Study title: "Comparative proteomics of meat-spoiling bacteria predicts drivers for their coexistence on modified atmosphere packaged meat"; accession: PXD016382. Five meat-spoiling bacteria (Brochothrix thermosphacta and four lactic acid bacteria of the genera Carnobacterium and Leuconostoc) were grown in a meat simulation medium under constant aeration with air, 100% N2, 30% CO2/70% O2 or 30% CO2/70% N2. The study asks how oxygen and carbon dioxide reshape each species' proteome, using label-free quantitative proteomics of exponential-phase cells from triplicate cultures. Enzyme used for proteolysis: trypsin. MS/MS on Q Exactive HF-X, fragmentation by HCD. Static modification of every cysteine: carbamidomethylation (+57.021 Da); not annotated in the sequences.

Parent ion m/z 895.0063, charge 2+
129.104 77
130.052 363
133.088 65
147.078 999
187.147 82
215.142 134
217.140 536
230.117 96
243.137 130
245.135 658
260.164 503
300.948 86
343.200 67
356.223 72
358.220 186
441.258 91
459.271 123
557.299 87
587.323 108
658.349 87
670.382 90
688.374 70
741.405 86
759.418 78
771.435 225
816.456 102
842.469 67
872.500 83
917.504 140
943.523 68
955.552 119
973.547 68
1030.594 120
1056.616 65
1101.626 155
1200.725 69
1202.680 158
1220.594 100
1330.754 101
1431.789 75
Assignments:
147.078	y1 +Q
260.164	y2 +L
816.456	y7
917.504	y8 +T
1030.594	y9 +L
1101.626	y10 +A
1202.680	y11 +T
1330.754	y12 +Q
1431.789	y13 +T
245.135	b2 +MI
358.220	b3 +L
459.271	b4 +T
587.323	b5 +Q
688.374	b6 +T
759.418	b7 +A
872.500	b8 +L
973.547	b9 +T
1200.725	b11 +KV
130.052	y1-NH3
243.137	y2-NH3
441.258	b4-H2O
741.405	b7-H2O
955.552	b9-H2O
217.140	a2
187.147	internal-LT-CO
215.142	internal-LT
230.117	internal-TQ
343.200	internal-LTQ
Call: MILTQTALTKVEEALQ
Confidence in the match: confident
Modified residues: none | Elemental formula: C78H137N19O26S | Bonds covered: 11 of 15 | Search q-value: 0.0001 | Protein match: Large ribosomal subunit protein uL4 (rplD, A0A2R7ZTU5) | Location: 192-207 | Taxon: Carnobacterium divergens | Order not shown by the fragments: M1-I2, K10-V11, E12-A14